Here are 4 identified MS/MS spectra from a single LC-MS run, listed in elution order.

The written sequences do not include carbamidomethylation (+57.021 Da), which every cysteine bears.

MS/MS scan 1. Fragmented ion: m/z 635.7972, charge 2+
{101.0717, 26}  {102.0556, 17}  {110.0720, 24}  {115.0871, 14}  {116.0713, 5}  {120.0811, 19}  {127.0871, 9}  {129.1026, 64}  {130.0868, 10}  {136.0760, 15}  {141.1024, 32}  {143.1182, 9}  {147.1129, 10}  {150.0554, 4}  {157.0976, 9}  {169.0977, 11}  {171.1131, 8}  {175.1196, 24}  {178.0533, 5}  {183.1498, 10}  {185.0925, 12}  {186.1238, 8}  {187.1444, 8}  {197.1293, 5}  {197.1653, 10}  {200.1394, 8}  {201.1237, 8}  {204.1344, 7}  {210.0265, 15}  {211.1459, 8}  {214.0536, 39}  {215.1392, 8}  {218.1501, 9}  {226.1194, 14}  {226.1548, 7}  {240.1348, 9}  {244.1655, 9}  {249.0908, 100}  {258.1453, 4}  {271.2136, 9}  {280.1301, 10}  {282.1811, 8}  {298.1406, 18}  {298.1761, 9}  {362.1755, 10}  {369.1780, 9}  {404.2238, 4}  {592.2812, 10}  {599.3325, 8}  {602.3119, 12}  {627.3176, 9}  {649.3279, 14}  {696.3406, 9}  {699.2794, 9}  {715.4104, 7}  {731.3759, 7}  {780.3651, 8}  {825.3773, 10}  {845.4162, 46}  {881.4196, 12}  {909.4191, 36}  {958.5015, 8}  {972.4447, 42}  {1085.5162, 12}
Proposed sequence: TM(ox)IPLGSCTM(ox)K (90%)
Modified residues: oxidation on M2 and oxidation on M10
Fragment annotation:
m/z 129.10: y1-18
m/z 130.09: y1-17
m/z 147.11: y1
m/z 185.09: b2-64
m/z 249.09: b2
m/z 298.18: b3-64
m/z 362.18: b3
m/z 699.28: y6
m/z 845.42: y8-64
m/z 909.42: y8
m/z 958.50: y9-64

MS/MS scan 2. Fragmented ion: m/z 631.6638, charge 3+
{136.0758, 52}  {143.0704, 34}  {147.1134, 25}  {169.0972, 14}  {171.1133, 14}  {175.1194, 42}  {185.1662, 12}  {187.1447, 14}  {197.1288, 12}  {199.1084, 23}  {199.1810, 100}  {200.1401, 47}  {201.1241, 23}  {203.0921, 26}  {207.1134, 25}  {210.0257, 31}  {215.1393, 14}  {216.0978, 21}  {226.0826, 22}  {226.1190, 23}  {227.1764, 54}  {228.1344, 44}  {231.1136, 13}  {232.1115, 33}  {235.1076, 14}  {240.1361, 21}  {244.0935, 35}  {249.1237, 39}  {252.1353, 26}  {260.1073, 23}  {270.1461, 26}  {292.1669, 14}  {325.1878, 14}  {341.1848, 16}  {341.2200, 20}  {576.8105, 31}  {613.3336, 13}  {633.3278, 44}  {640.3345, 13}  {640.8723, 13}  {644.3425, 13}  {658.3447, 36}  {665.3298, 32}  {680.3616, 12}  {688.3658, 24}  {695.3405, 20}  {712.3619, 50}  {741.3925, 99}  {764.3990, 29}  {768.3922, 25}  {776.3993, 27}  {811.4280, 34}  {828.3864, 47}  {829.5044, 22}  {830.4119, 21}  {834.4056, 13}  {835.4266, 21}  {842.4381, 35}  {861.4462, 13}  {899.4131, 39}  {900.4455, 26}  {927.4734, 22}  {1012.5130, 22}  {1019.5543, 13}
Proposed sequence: IINEPTAAALAYGM(ox)DKAK (90%)
Modified residues: oxidation on M14
Fragment annotation:
m/z 136.08: immonium Y
m/z 147.11: y1
m/z 199.18: a2
m/z 200.14: y2-18
m/z 201.12: y2-17
m/z 227.18: b2
m/z 252.14: int(PTA-18)
m/z 270.15: int(PTA)
m/z 341.18: int(PTAA)
m/z 341.22: b3
m/z 665.33: y6
m/z 712.36: y14^2
m/z 764.40: y7-64
m/z 828.39: y7
m/z 835.43: y8-64
m/z 899.41: y8
m/z 1012.51: y9
m/z 1019.55: y10-64

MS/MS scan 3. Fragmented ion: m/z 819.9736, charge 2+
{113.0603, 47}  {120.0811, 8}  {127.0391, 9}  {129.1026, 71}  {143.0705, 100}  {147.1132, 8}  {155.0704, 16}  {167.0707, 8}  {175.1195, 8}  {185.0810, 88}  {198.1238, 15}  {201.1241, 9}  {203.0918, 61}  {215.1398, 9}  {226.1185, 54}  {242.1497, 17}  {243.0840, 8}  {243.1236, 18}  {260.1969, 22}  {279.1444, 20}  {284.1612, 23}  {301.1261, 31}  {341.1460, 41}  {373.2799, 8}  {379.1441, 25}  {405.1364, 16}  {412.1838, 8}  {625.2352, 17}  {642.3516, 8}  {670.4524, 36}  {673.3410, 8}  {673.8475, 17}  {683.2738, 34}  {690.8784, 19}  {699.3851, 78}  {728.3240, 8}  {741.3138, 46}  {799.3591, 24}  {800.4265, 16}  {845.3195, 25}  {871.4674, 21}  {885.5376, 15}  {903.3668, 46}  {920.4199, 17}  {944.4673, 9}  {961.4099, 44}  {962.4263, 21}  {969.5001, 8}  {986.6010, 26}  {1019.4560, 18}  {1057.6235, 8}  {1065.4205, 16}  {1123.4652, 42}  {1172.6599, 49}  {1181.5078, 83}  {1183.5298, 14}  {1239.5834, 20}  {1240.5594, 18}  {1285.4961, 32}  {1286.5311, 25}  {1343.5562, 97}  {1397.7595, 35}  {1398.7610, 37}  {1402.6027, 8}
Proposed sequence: LKPQDATTNPSLLLK (99%)
Modified residues: none
Fragment annotation:
m/z 129.10: y1-18
m/z 147.11: y1
m/z 260.20: y2
m/z 373.28: y3
m/z 642.35: y12-17^2
m/z 670.45: y6
m/z 690.88: y13-17^2
m/z 699.39: y13^2
m/z 885.54: y8
m/z 969.50: b9
m/z 986.60: y9
m/z 1057.62: y10
m/z 1172.66: y11
m/z 1397.76: y13
m/z 1398.76: y13 13C

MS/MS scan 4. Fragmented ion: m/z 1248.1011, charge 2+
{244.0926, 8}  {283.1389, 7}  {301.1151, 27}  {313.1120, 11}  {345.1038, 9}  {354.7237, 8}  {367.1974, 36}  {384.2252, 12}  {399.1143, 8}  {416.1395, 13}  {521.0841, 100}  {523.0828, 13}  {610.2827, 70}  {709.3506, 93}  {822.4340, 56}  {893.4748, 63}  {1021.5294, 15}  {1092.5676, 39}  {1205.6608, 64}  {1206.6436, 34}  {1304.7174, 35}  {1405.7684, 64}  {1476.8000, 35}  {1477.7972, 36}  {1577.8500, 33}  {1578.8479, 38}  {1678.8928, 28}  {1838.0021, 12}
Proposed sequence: ANDDAGDGTTTATVLAQAIVNEGYK (99%)
Modified residues: none
Fragment annotation:
m/z 244.09: int(NE)
m/z 301.12: b3
m/z 345.10: int(NDD)
m/z 367.20: y3
m/z 384.23: int(LAQA)
m/z 399.11: b4-17
m/z 416.14: b4
m/z 610.28: y5
m/z 709.35: y6
m/z 822.43: y7
m/z 893.47: y8
m/z 1021.53: y9
m/z 1092.57: y10
m/z 1205.66: y11
m/z 1304.72: y12
m/z 1405.77: y13
m/z 1476.80: y14
m/z 1477.80: y14 13C
m/z 1577.85: y15
m/z 1578.85: y15 13C
m/z 1678.89: y16

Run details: For digestion, trypsin was used. Measured on Q Exactive HF (HCD).